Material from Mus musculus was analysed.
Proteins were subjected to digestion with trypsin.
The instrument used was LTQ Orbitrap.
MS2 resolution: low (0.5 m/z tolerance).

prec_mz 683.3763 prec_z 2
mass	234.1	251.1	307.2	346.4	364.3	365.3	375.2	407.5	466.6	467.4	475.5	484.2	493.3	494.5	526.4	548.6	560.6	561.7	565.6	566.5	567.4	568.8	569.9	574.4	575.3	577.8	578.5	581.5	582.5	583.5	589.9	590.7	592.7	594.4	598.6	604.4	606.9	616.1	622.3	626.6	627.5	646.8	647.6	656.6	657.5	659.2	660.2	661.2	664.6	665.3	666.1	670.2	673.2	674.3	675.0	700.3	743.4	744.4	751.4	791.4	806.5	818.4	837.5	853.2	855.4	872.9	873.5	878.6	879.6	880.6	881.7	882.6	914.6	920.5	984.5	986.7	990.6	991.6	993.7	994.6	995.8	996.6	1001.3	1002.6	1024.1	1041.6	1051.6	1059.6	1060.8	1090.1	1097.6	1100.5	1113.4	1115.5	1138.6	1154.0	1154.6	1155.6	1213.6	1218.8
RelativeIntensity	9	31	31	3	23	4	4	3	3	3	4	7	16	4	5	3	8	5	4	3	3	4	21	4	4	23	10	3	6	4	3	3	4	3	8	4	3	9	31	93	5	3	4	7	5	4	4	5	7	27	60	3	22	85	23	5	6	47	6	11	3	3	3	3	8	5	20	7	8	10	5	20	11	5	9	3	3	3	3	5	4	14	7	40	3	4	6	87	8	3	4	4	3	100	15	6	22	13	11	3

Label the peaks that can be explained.
307.2 y3 | 744.4 y8 | 873.5 y9 | 1002.6 y10 | 1115.5 y11 | 626.6 y12^2+ | 251.1 b2 | 364.3 b3 | 493.3 b4 | 622.3 b5 | 806.5 b7 | 1059.6 b10 | 1213.6 b12 | 855.4 y9-18 | 984.5 y10-18 | 1097.6 y11-18 | 234.1 b2-17 | 604.4 b5-18 | 1041.6 b10-18 | 1138.6 b11-18 | 594.4 a5 | 674.3 parent-18^2+ | 365.3 b3 iso1 | 494.5 b4 iso1

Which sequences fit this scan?
  LHLEEPSGPVPGK[+6.0201] (99%)

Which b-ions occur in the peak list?
b2, b3, b4, b5, b7, b10 and b12.

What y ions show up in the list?
y3, y8, y9, y10, y11 and y12.

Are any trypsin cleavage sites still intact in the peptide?
No.